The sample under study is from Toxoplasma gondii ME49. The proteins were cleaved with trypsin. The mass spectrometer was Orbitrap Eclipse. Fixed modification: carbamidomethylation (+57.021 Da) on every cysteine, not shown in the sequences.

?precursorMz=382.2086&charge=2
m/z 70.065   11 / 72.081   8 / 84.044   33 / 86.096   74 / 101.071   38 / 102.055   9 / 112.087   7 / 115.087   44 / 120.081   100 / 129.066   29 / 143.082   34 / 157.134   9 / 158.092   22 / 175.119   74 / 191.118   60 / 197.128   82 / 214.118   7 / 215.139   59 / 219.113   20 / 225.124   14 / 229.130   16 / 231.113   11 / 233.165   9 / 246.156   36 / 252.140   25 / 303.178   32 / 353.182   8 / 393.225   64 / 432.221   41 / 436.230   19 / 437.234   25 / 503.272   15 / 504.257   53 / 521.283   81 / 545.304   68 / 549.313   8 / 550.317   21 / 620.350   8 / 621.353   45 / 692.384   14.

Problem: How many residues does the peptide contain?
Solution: 7 residues long.

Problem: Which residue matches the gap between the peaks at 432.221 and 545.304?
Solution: For a gap of 113.083, the match is leucine or isoleucine (L/I), with residue mass 113.084.

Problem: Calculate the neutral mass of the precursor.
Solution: 762.403 Da, obtained as 2 × (m/z − 1.00728).

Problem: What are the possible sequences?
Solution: AFLEGAR (prob. 0.99)

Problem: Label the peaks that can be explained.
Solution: 84.044 is imm E-H2O; 86.096 is imm L/I; 101.071 is internal GA-CO; 102.055 is imm E; 112.087 is imm R-NH3; 120.081 is imm F; 129.066 is internal GA; 158.092 is y1-NH3; 175.119 is y1; 191.118 is a2; 219.113 is b2; 229.130 is y2-NH3; 246.156 is y2; 303.178 is y3; 432.221 is y4; 545.304 is y5
Probable co-eluting peptide: AAALFNR/2 at m/z 381.72, with 143.082 is b2; 214.118 is b3; 436.230 is y3; 549.313 is y4; 620.350 is y5